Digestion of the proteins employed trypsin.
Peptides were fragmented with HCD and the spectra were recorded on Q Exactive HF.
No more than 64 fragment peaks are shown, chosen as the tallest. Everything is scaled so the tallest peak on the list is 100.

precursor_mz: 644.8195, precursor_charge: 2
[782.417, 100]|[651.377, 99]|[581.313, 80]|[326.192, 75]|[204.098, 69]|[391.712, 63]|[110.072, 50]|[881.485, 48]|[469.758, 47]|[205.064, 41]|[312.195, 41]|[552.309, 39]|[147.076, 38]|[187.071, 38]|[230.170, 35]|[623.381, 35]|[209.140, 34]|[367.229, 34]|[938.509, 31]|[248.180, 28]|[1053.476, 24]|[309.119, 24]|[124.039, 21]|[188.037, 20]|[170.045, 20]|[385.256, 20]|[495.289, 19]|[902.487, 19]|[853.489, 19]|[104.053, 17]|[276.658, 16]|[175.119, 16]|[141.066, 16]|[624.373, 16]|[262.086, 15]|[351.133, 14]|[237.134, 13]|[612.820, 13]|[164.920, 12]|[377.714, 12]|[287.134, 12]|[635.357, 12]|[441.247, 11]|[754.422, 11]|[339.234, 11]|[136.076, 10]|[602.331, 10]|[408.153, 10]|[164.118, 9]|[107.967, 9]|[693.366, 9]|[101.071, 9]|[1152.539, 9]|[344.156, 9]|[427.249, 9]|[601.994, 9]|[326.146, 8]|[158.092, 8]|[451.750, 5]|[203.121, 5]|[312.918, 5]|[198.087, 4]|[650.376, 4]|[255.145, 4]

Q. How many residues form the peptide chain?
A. Its length is 10 residues.

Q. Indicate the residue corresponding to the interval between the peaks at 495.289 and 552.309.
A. Here the gap is 57.020, a match for glycine (G) with its residue mass of 57.021.

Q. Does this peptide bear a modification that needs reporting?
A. Yes - a TMT 6/10/11-plex tag on the N-terminus and oxidation on M8.

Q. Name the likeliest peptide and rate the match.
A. [TMT6plex]-HQGVMVGM[Oxidation]GQ
Confidence in the match: very strong

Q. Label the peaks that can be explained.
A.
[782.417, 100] b5|[651.377, 99] b4|[581.313, 80] unassigned|[326.192, 75] unassigned|[204.098, 69] y2|[391.712, 63] b5^2|[110.072, 50] imm(H)|[881.485, 48] b6|[469.758, 47] b7^2|[205.064, 41] internal GM[Oxidation]|[312.195, 41] unassigned|[552.309, 39] b3|[147.076, 38] y1|[187.071, 38] y2-NH3|[230.170, 35] tag ion|[623.381, 35] a4|[209.140, 34] unassigned|[367.229, 34] b1|[938.509, 31] b7|[248.180, 28] unassigned|[1053.476, 24] unassigned|[309.119, 24] unassigned|[124.039, 21] unassigned|[188.037, 20] unassigned|[170.045, 20] unassigned|[385.256, 20] unassigned|[495.289, 19] b2|[902.487, 19] unassigned|[853.489, 19] a6|[104.053, 17] imm(M)|[276.658, 16] unassigned|[175.119, 16] unassigned|[141.066, 16] unassigned|[624.373, 16] unassigned|[262.086, 15] internal GM[Oxidation]G|[351.133, 14] y3|[237.134, 13] unassigned|[612.820, 13] precursor-CH4SO^2|[164.920, 12] unassigned|[377.714, 12] unassigned|[287.134, 12] y3-CH4SO|[635.357, 12] unassigned|[441.247, 11] b6^2|[754.422, 11] a5|[339.234, 11] a1|[136.076, 10] unassigned|[602.331, 10] unassigned|[408.153, 10] y4|[164.118, 9] unassigned|[107.967, 9] unassigned|[693.366, 9] unassigned|[101.071, 9] imm(Q)|[1152.539, 9] unassigned|[344.156, 9] y4-CH4SO|[427.249, 9] unassigned|[601.994, 9] unassigned|[326.146, 8] unassigned|[158.092, 8] unassigned|[451.750, 5] unassigned|[203.121, 5] unassigned|[312.918, 5] unassigned|[198.087, 4] unassigned|[650.376, 4] unassigned|[255.145, 4] unassigned

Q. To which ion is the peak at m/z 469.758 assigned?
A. m/z: 469.758 | Ion: b7^2 | Description: the first 7 residues (HQGVMVG), charge 2+

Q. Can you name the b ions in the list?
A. b1, b2, b3, b4, b5, b6 and b7.

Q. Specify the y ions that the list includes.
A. y1, y2, y3 and y4.